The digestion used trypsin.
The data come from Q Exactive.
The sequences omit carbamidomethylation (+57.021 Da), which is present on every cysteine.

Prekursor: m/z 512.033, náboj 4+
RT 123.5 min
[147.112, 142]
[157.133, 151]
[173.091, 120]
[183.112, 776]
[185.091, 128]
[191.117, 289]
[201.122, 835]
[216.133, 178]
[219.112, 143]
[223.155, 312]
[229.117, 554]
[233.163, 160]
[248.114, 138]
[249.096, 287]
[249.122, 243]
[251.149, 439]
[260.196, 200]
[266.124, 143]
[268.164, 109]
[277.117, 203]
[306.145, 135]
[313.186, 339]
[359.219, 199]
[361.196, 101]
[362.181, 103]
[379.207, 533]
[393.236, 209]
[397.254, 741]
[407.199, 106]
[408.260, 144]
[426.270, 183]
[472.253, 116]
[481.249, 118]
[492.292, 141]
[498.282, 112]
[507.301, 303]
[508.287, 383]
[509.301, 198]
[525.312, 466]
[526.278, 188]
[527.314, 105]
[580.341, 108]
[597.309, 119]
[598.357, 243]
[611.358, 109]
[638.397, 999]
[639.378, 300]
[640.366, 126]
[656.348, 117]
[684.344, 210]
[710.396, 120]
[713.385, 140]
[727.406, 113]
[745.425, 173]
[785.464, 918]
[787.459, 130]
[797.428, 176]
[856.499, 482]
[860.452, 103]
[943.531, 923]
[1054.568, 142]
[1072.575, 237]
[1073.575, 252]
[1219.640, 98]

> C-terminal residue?
K = lysine.

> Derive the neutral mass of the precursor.
The m/z less the proton mass (1.00728), all multiplied by 4, is 2044.103 Da.

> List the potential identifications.
LDPSKITAFESAFLQHIK
Est. probability: 99%

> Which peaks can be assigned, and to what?
638.397 y5; 943.531 y8; 785.464 y6; 201.122 a2; 397.254 y3; 229.117 b2; 379.207 LQH internal; 856.499 y7; 525.312 y4; 251.149 HI internal; 508.287 y4-NH3; 313.186 PSK internal; 223.155 HI-CO internal; 507.301 y4-H2O; 191.117 AF-CO internal; 1073.575 y9 iso1; 249.122 FE-CO internal; 598.357 PSKITA internal; 1072.575 y9; 393.236 y6²⁺; 277.117 FE internal; 260.196 y2; 526.278 FLQH internal; 426.270 PSKI internal; 216.133 SK internal; 219.112 AF internal; 266.124 QH internal; 147.112 y1; 1054.568 y9-H2O; 492.292 LQHI internal; 306.145 SAF internal; 185.091 PS internal; 173.091 TA internal; 527.314 PSKIT internal; 1219.640 y10

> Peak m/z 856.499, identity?
You are looking at y7 at m/z 856.499, which corresponds to the last 7 residues (AFLQHIK), charge 1+.